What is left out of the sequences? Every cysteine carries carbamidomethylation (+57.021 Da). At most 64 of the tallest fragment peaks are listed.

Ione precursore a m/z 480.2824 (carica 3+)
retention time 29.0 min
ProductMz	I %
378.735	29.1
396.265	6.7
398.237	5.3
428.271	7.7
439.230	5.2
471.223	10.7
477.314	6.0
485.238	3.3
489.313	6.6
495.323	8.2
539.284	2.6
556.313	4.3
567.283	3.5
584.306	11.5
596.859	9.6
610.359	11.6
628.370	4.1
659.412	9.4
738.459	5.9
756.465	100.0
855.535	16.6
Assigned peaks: 378.735 is y(7)^2+, 396.265 is PGIK internal, 428.271 is y(8)^2+, 471.223 is b(4), 485.238 is EQNI internal, 556.313 is a(5), 567.283 is b(5)-NH3, 584.306 is b(5), 596.859 is y(11)-H2O^2+, 610.359 is PGIKVD internal, 659.412 is y(6), 738.459 is y(7)-H2O, 756.465 is y(7), 855.535 is y(8)
Ranked matches:
1) VEQNIVPGIKVDK - very likely, 90%
Molecular formula: C64H111N17O20
Matched intensity: 86%
Peptide ends: one end was not made by the enzyme
Order taken from the database: V1-N4, G8-K13

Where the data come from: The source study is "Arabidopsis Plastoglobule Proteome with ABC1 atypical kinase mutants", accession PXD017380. Species: Arabidopsis thaliana. The sample: strain: Col-0; time: 2.5 weeks growth; medium: soil, 16 hour photoperiod. The digest was prepared with trypsin. Source instrument: Q Exactive.